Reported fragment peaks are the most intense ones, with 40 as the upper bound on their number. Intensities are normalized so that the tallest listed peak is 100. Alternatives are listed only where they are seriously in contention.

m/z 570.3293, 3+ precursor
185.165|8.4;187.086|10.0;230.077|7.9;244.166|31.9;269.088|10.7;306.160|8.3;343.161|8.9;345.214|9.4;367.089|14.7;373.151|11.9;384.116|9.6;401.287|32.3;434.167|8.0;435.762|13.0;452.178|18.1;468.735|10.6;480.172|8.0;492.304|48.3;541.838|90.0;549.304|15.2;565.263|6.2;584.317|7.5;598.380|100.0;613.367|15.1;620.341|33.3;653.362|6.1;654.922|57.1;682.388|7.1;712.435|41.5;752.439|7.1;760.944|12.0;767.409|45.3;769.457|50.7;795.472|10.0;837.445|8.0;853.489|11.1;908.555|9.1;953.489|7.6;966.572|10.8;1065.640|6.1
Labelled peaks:
y3 401.287
y5 613.367
y7^2 435.762
y8^2 492.304
y9^2 541.838
y10^2 598.380
y11^2 654.922
y12^2 712.435
y6-NH3 752.439
y7-NH3 853.489
y8-NH3 966.572
y9-NH3 1065.640
y13-NH3^2 760.944
b3-NH3 269.088
b4-NH3 384.116
internal ND 230.077
internal NDL 343.161
Candidates, best first:
* GNNDLLVITRPDIIR (0.99)
Modified residues: none; Error: +1.7 ppm; Matched intensity: 58%; Cleavages seen: 8 of 14; From protein: Methionine synthase (metH, Q8KBD1); Species: Chlorobaculum tepidum; Measured neutral mass: 1707.966 Da; Residues whose order the peaks leave open: G1-N3, T9-R10, P11-D12, I13-R15
Probable co-eluting peptide: DAWFAGFTPK/2 at m/z 570.28, with y2 244.166, y3 345.214, b3 373.151, y5 549.304, y6 620.341, y7 767.409, y8 953.489

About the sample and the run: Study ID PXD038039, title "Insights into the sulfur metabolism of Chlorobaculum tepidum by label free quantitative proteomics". The sample material stems from Chlorobaculum tepidum TLS. Experimental condition: material: whole cell lysate; time: 20 hours post incubation. Proteins were cut into peptides with trypsin. Fragmentation type: HCD.